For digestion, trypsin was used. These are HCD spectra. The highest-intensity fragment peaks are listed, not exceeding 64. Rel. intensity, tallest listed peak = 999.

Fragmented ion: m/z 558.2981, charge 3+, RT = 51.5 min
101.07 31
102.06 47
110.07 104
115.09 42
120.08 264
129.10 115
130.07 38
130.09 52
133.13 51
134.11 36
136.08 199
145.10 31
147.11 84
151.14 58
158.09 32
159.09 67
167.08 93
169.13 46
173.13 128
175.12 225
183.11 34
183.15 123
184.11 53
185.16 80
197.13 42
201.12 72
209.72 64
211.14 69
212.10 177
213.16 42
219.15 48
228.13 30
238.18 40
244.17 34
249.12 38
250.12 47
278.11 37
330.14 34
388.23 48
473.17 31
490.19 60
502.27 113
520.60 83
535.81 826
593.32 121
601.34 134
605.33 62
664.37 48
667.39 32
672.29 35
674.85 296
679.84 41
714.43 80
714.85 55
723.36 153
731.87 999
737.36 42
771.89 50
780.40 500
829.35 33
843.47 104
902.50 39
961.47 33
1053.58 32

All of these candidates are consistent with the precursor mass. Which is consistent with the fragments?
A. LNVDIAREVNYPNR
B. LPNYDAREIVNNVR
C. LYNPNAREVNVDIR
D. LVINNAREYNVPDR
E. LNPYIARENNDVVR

LPNYDAREIVNNVR, candidate B.

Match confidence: 0.99
Fragment ions:
| m/z | ion |
|---|---|
| 102.06 | imm E |
| 136.08 | imm Y |
| 158.09 | y1-NH3 |
| 175.12 | y1 |
| 183.15 | a2 |
| 184.11 | internal-PN-CO |
| 185.16 | internal-IV-CO |
| 211.14 | b2 |
| 212.10 | internal-PN |
| 213.16 | internal-IV |
| 250.12 | internal-NY-CO |
| 278.11 | internal-NY |
| 388.23 | y3 |
| 490.19 | internal-PNYD |
| 502.27 | y4 |
| 520.60 | y13+++ |
| 535.81 | y9++ |
| 593.32 | y10++ |
| 601.34 | y5 |
| 674.85 | y11++ |
| 714.43 | y6 |
| 723.36 | y12-NH3++ |
| 731.87 | y12++ |
| 771.89 | y13-NH3++ |
| 780.40 | y13++ |
| 843.47 | y7 |
| 1053.58 | y9-NH3 |